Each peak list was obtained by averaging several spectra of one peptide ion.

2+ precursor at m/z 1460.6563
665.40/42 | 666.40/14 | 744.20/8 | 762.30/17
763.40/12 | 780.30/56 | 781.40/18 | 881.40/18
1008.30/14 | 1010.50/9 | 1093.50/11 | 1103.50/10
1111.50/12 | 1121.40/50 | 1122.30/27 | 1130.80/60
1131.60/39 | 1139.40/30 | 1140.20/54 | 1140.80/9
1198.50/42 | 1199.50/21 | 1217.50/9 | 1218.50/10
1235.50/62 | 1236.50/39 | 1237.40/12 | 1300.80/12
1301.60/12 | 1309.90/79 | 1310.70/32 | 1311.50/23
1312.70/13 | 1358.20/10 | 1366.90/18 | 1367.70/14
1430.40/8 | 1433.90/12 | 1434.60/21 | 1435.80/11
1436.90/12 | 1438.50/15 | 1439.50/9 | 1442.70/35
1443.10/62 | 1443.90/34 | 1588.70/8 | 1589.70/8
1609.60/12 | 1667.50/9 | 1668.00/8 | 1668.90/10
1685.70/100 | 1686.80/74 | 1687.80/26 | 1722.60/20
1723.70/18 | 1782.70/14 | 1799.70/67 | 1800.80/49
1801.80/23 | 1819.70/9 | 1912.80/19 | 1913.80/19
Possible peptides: {"STNPQDHPMINPNYLSTETDVEDFR": 0.98}
Theoretical neutral mass: 2919.2981 Da
Explained intensity: 60%
Cleavages seen: 12 of 24
Order taken from the database: S1-N3, P4-D6, H7-M9, N13-Y14, T19-D20, V21-R25
Peak labels:
- 665.40: y5
- 666.40: y5 iso1
- 762.30: b7-H2O or y6-H2O
- 780.30: y6 or b7
- 881.40: y7
- 1008.30: b9
- 1010.50: y8
- 1093.50: a10
- 1103.50: b10-H2O
- 1111.50: y9
- 1121.40: b10
- 1122.30: b10 iso1
- 1139.40: y19^2
- 1198.50: y10
- 1199.50: y10 iso1
- 1217.50: b11-H2O
- 1218.50: b11-NH3
- 1235.50: b11
- 1236.50: b11 iso1
- 1309.90: y22^2
- 1588.70: y13
- 1589.70: y13 iso1
- 1609.60: b14
- 1685.70: y14
- 1686.80: y14 iso1
- 1722.60: b15
- 1723.70: b15 iso1
- 1782.70: y15-NH3
- 1799.70: y15
- 1800.80: y15 iso1
- 1912.80: y16
- 1913.80: y16 iso1

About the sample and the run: Source organism: Rattus norvegicus. Fragmentation was carried out by CID. The fragment scans are low resolution (about ±0.5 m/z).